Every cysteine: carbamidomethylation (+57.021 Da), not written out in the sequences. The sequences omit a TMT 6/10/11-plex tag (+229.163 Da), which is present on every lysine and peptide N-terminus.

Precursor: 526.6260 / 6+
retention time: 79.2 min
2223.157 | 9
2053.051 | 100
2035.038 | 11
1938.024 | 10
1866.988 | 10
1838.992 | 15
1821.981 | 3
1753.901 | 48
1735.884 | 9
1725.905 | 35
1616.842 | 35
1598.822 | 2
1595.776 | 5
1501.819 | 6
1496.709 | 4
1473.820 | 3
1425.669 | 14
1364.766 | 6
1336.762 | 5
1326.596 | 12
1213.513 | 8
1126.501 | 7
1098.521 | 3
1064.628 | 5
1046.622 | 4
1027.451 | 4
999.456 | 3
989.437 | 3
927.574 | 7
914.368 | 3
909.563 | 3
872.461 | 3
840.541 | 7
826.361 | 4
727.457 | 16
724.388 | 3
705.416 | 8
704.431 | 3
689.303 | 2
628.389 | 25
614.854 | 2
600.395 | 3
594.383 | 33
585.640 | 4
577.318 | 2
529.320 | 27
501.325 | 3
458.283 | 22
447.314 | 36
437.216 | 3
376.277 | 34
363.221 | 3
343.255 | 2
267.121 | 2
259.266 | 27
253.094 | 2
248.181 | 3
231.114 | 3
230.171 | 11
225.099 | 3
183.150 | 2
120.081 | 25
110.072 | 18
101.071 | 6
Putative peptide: LDAVVLSHYHHDHIADIGPLQFAK (99%)
Monoisotopic mass: 3153.7129 Da; Mass error: -0.2 ppm; Intensity explained: 82%; Bonds covered: 19 of 23; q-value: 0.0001; Protein: Probable metallo-hydrolase YhfI (yhfI, O07607); Observed mass: 3153.712 Da; Residues whose order the peaks leave open: Y9-H10, I17-G18, P19-Q21
Ions assigned: y1 (376.277); y2 (447.314); y3 (594.383); b1 (343.255); b2 (458.283); b3 (529.320); b4 (628.389); b5 (727.457); b6 (840.541); b7 (927.574); b8 (1064.628); b10 (1364.766); b11 (1501.819); b12 (1616.842); b13 (1753.901); b14 (1866.988); b15 (1938.024); b16 (2053.051); b18 (2223.157); y4-H2O (704.431); y4-NH3 (705.416); b7-H2O (909.563); b8-H2O (1046.622); b12-H2O (1598.822); b13-H2O (1735.884); b16-H2O (2035.038); a3 (501.325); a4 (600.395); a10 (1336.762); a11 (1473.820); a13 (1725.905); a14 (1838.992); int(SH) (225.099); int(HD) (253.094); int(DHIA) (437.216); immonium Q (101.071); immonium H (110.072); immonium F (120.081); intact tag (230.171)

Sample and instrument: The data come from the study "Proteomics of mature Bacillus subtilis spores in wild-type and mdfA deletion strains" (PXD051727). organism=Bacillus subtilis PY79. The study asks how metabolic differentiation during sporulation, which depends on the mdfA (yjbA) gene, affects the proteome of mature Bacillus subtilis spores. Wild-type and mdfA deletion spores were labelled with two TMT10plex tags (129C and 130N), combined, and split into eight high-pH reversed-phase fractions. Recorded for this sample: strain: PY79; material: mature spores; extract: high pH reversed-phase peptide fraction; fraction: 6. Proteolysis: trypsin. Data were collected on Orbitrap Fusion.